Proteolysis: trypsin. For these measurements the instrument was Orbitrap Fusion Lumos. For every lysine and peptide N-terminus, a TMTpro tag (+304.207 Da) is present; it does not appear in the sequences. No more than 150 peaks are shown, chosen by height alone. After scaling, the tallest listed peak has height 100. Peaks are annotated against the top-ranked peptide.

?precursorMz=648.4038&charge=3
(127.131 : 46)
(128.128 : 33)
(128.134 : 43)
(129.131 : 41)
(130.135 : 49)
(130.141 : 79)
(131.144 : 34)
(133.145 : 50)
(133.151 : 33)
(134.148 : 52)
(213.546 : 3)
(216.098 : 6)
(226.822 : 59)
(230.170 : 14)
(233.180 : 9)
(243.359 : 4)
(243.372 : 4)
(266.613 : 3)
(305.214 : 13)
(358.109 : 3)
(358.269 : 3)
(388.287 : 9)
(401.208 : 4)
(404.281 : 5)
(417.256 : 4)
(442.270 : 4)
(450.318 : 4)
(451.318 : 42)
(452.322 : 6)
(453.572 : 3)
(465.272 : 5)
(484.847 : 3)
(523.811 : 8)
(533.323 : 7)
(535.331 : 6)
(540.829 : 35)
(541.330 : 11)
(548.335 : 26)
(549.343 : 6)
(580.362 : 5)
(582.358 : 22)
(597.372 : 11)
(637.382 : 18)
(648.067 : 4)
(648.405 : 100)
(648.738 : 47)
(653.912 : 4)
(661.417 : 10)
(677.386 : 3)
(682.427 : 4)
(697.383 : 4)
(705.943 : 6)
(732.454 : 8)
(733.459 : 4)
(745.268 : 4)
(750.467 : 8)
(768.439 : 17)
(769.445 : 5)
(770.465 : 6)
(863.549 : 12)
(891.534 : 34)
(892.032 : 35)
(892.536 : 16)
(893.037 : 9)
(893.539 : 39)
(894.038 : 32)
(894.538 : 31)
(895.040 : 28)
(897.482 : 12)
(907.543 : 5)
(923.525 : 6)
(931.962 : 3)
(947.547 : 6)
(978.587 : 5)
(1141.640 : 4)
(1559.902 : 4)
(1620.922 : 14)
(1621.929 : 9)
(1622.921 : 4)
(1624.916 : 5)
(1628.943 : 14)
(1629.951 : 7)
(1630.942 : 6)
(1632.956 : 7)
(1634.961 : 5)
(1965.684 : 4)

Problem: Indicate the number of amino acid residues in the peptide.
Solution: Length: 9 residues.

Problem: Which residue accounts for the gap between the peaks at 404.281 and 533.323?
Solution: A gap of 129.042 fits glutamate (E), residue mass 129.043.

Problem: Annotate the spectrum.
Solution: 127.131 (reporter); 128.128 (reporter); 128.134 (reporter); 129.131 (reporter); 130.135 (reporter); 130.141 (reporter); 131.144 (reporter); 133.145 (reporter); 133.151 (reporter); 134.148 (reporter); 305.214 (whole tag); 404.281 (b_1); 451.318 (y_1); 452.322 (y_1 isotope); 533.323 (b_2); 540.829 (b_4^2); 541.330 (b_4^2 isotope); 580.362 (y_2); 597.372 (b_5^2); 637.382 (y_3); 648.405 (precursor^3); 648.738 (precursor^3 isotope); 653.912 (b_6^2); 661.417 (internal KDL); 682.427 (b_7^2); 705.943 (y_7^2); 732.454 (y_4-18); 733.459 (y_4-18 isotope); 750.467 (y_4); 770.465 (y_8^2); 863.549 (y_5)

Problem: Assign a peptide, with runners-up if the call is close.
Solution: VEKDLLGEK
Match probability: 99%

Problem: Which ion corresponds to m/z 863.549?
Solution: m/z 863.549 is y_5: the last 5 residues (LLGEK), charge 1+.

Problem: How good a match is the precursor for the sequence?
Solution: Theoretical m/z 648.4046; mass error -1.3 ppm.

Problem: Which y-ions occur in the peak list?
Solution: y1, y2, y3, y4, y5, y7 and y8.